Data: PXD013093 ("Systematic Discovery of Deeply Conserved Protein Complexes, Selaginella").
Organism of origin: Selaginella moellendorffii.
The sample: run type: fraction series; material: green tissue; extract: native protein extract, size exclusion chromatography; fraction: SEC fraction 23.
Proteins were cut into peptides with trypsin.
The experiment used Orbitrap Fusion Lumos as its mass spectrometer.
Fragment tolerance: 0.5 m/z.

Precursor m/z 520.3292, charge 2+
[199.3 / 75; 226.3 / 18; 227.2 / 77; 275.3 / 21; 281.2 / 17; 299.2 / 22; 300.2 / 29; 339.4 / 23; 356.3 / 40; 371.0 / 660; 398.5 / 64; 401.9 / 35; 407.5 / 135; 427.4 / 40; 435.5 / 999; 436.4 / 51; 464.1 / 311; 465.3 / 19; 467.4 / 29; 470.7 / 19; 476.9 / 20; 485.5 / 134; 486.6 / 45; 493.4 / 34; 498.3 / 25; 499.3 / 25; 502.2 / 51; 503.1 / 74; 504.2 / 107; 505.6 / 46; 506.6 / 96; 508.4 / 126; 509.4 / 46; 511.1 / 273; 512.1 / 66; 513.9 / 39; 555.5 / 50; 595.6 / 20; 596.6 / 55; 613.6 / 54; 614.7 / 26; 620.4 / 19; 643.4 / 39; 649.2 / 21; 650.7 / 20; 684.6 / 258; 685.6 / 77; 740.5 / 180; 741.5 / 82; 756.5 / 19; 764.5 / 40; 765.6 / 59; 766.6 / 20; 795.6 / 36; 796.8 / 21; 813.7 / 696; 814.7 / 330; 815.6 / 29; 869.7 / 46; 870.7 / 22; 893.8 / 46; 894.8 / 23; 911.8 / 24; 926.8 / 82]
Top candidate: ILEAQPIKK
Estimated probability: 99%
Modifications: none
Matched intensity: 47%
Backbone bonds with an ion: 7 of 8
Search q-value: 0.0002
Measured neutral mass: 1038.644 Da
Fragment ions: 199.3 = a2 | 227.2 = b2 | 275.3 = y2 | 356.3 = b3 | 407.5 = y7++ | 427.4 = b4 | 464.1 = y8++ | 485.5 = y4 | 486.6 = y4 13C | 511.1 = parent-H2O++ | 555.5 = b5 | 596.6 = y5-NH3 | 613.6 = y5 | 614.7 = y5 13C | 684.6 = y6 | 685.6 = y6 13C | 765.6 = b7 | 766.6 = b7 13C | 795.6 = y7-H2O | 796.8 = y7-H2O 13C | 813.7 = y7 | 814.7 = y7 13C | 893.8 = b8 | 894.8 = b8 13C | 926.8 = y8